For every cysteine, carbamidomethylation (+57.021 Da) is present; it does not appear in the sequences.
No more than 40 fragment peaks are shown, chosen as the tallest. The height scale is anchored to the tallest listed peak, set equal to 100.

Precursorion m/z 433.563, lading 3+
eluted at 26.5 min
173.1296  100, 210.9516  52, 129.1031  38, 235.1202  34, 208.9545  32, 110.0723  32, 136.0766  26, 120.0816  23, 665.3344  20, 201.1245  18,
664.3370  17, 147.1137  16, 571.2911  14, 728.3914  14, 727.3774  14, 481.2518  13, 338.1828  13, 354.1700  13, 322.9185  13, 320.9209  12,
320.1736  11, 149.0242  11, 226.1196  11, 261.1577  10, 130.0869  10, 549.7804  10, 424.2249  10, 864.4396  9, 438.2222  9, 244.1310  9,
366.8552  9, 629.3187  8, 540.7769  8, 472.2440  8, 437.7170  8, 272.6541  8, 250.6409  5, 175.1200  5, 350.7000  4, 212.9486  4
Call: SLHPHGVFYNK, firm
Modified residues: none | Molecular formula: C61H87N17O15 | Organism: Homo sapiens | Order not shown by the fragments: S1-L2
Ions assigned: 110.0723 immonium H | 120.0816 immonium F | 129.1031 y1-H2O | 130.0869 y1-NH3 | 136.0766 immonium Y | 147.1137 y1 | 173.1296 a2 | 201.1245 b2 | 235.1202 internal-HP | 244.1310 y2-NH3 | 261.1577 y2 | 320.1736 b3-H2O | 338.1828 b3 | 366.8552 y9^3 | 424.2249 y3 | 481.2518 y8^2 | 549.7804 y9^2 | 571.2911 y4 | 629.3187 b6 | 727.3774 y6 | 728.3914 b7 | 864.4396 y7

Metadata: The sample derives from Homo sapiens. Fragmentation method: HCD.